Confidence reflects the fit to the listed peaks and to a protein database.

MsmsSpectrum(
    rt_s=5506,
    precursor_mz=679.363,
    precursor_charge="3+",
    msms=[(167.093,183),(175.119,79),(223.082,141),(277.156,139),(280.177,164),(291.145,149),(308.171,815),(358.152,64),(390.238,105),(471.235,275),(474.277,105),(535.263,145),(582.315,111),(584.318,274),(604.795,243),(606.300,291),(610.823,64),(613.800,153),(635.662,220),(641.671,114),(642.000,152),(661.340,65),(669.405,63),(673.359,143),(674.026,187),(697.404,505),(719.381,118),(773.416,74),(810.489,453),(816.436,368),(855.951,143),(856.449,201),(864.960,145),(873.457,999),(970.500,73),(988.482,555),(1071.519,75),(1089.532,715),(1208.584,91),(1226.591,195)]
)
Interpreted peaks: y8+ at 873.46, b2+ at 308.17, y10+ at 1089.53, y9+ at 988.48, b5+ at 697.40, b6+ at 810.49, y7+ at 816.44, y5+ at 606.30, b3+ at 471.24, b4+ at 584.32, y11-H2O++ at 604.80, y15-NH3++ at 856.45, y11+ at 1226.59, a2+ at 280.18, y11++ at 613.80, y16+++ isotope at 642.00, y15++ at 864.96, y4+ at 535.26, precursor-H2O+++ at 673.36, y15-H2O++ at 855.95, int YL at 277.16, y6+ at 719.38, y16+++ at 641.67, b9++ at 582.32, b7++ at 474.28, int YLL at 390.24, y11-H2O+ at 1208.58, y1+ at 175.12, y10-H2O+ at 1071.52, y12-H2O++ at 661.34, int H(+57.02)Y at 358.15, b10++ at 610.82, a5+ at 669.41
Assignment: LH(+57.02)YLLLHTDGPLASSWR, 40%; alternatively (+57.02)-LHYLLLHTDGPLASSWR, 35%
Positional isomers that this scan does not fully resolve.
Precursor neutral mass: 2035.067 Da

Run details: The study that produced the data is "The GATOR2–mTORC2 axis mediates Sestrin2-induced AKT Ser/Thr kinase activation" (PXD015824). The sample originates from Homo sapiens. The sample: strain: HepG2; material: cell lysate; extract: anti-Flag pull-down; time: 24 h after adenovirus. Enzymatic digestion was performed using trypsin. The instrument was Orbitrap Fusion, and the fragmentation method was HCD.